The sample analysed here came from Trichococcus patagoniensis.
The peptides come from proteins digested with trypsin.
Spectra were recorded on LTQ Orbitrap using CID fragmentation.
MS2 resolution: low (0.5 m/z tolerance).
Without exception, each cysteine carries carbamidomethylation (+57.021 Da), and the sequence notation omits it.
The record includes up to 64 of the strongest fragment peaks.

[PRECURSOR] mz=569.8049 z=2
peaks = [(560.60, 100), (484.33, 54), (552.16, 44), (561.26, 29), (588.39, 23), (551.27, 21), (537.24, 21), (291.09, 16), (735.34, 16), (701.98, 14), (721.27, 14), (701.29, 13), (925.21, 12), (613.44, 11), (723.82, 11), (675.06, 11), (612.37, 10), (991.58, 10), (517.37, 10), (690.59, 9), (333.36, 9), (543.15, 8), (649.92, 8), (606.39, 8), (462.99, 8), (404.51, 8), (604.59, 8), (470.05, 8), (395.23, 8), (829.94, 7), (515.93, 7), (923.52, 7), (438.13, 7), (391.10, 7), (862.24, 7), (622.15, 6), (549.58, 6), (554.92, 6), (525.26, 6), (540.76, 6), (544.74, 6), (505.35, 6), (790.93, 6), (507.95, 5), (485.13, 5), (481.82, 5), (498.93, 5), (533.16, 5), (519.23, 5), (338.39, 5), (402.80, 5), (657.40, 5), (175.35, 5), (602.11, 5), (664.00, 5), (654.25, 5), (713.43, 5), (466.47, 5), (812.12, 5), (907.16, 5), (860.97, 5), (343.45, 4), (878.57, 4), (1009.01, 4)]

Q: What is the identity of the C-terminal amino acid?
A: R (arginine).

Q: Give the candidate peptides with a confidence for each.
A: NGHEIAIATGR
How sure: 99%

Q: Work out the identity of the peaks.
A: y3 = 333.36; y5 = 517.37; y6 = 588.39; y9(2+) = 484.33; b4 = 438.13; b5 = 551.27; b7 = 735.34; b3-H2O = 291.09; parent-H2O(2+) = 560.60

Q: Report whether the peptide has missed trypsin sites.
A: Zero.

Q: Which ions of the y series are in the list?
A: y3, y5, y6 and y9.